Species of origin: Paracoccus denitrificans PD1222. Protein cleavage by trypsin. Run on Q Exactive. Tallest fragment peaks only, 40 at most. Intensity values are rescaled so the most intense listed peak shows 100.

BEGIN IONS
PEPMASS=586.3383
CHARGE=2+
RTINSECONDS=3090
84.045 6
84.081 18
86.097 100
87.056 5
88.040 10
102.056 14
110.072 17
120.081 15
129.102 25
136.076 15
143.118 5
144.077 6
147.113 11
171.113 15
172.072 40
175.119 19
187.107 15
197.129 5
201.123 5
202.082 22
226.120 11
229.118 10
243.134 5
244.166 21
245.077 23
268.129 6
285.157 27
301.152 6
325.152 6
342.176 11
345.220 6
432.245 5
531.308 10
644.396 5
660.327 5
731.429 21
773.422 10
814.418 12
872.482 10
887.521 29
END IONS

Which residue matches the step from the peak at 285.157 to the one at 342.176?
The residue matching the gap of 57.019 is glycine (G), residue mass 57.021.

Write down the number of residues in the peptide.
A total of 12 residues.

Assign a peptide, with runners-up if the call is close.
NGLGVSIVSTPK
Est. probability: 0.99

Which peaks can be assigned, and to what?
86.097: immonium L/I, 172.072: b2, 887.521: y9, 285.157: b3, 129.102: y1-H2O, 731.429: y7, 244.166: y2, 84.081: immonium K-NH3, 187.107: VS internal, 171.113: GL internal, 147.113: y1, 342.176: b4, 531.308: y5, 268.129: b3-NH3, 144.077: a2, 325.152: b4-NH3, 345.220: y3, 432.245: y4, 143.118: GL-CO internal, 644.396: y6, 201.123: SI internal, 87.056: a1

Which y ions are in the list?
y1, y2, y3, y4, y5, y6, y7 and y9.